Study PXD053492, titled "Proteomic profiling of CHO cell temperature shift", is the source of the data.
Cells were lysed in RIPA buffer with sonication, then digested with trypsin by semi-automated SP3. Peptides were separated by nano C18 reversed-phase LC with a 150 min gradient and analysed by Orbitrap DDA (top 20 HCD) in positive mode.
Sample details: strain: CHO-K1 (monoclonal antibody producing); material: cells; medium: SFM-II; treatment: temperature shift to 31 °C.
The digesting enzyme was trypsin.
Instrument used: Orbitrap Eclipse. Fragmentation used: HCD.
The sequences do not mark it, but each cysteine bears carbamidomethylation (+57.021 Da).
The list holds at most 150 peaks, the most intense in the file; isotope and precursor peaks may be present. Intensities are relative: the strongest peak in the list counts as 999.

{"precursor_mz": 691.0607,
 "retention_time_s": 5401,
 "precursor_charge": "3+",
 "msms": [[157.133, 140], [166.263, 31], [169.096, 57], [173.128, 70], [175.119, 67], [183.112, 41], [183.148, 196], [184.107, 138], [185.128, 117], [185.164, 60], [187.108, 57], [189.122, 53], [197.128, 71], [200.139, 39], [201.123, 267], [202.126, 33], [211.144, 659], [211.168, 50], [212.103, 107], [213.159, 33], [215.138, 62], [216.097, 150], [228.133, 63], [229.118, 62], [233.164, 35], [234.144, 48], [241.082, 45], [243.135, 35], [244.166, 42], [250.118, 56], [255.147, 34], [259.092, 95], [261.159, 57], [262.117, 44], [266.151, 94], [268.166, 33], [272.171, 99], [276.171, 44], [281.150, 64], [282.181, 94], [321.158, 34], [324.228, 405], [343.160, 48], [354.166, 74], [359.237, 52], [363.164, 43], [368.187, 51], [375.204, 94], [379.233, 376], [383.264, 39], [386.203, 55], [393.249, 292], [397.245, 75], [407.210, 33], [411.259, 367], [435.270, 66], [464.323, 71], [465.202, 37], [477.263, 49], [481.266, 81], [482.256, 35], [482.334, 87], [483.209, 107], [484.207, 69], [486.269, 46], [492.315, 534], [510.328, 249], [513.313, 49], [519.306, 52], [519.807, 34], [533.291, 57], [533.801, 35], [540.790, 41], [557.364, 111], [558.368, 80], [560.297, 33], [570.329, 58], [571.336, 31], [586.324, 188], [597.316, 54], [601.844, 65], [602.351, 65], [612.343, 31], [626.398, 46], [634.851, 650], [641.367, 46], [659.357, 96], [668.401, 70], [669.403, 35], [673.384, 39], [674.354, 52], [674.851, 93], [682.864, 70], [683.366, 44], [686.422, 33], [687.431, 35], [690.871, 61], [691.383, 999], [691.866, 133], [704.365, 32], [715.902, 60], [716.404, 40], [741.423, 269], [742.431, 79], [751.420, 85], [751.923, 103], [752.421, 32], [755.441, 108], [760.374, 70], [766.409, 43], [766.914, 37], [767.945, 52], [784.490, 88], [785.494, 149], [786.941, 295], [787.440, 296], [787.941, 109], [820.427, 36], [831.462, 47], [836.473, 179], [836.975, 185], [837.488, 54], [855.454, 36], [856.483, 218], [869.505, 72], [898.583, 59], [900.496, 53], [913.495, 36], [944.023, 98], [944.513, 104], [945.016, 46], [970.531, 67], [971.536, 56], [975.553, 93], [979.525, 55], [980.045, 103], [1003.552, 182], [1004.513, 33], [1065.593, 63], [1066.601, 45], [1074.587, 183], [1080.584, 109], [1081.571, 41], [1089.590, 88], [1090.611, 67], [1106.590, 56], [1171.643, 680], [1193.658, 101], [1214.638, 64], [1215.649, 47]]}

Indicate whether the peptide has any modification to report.
No reportable modification.

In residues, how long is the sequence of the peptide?
20 residues long.

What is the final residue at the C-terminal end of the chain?
Arginine, written R.

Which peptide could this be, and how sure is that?
  IASQVAALDLGYKPGIDAIR 90%

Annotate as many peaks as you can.
175.119,y1
359.237,y3
741.423,y7
869.505,y8
435.270,y8 2+
1089.590,y10
601.844,y11 2+
659.357,y12 2+
715.902,y13 2+
751.420,y14 2+
786.941,y15 2+
836.473,y16 2+
900.496,y17 2+
944.023,y18 2+
979.525,y19 2+
185.128,b2
570.329,b6
641.367,b7
970.531,y19-H2O 2+
482.256,b5-NH3
157.133,a2
244.166,a3
571.336,b6 iso1
602.351,y11 2+ iso1
716.404,y13 2+ iso1
742.431,y7 iso1
751.923,y14 2+ iso1
752.421,y14 2+ iso2
787.440,y15 2+ iso1
787.941,y15 2+ iso2
836.975,y16 2+ iso1
Probably co-isolated: NPPAFTELQLPR, 2+, precursor 691.87. Ions: b2 212.103, y2 272.171, y4 513.313, y5 626.398, y6 755.441, y7 856.483, y8 1003.552, y9 1074.587, y10 1171.643